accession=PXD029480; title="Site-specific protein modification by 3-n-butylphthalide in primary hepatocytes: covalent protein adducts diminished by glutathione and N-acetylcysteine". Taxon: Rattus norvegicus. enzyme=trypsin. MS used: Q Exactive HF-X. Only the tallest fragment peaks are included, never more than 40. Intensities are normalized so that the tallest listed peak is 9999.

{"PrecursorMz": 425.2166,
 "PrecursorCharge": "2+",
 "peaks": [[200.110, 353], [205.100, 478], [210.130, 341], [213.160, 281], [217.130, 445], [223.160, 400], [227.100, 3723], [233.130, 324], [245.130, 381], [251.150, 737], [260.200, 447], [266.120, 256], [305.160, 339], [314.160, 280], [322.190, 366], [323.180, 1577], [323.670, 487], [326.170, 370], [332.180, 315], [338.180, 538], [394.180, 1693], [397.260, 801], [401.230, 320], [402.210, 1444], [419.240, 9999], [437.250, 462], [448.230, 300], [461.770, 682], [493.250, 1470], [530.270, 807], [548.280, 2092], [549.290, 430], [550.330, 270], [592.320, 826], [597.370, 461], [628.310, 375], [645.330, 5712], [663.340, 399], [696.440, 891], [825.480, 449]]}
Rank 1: GFPEPFR
Assignment confidence: near certain, 98%
Elemental formula: C41H56N10O10
Calculated monoisotopic mass: 848.4181 Da
Precursor error: +0.7 ppm
Share of listed intensity explained: 53%
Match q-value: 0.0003
From protein: Pyruvate carboxylase, mitochondrial (Pc, P52873)
Protein positions: 958-964
Protein's organism: Rattus norvegicus
Order not fixed by the main ion series: G1-F2, F6-R7
Interpreted peaks:
419.240  y3+
645.330  y5+
548.280  y4+
402.210  y3-NH3+
530.270  y4-H2O+
205.100  b2+
245.130  internal-FP
628.310  y5-NH3+
322.190  y2+
305.160  y2-NH3+
401.230  y3-H2O+
314.160  y5-H2O++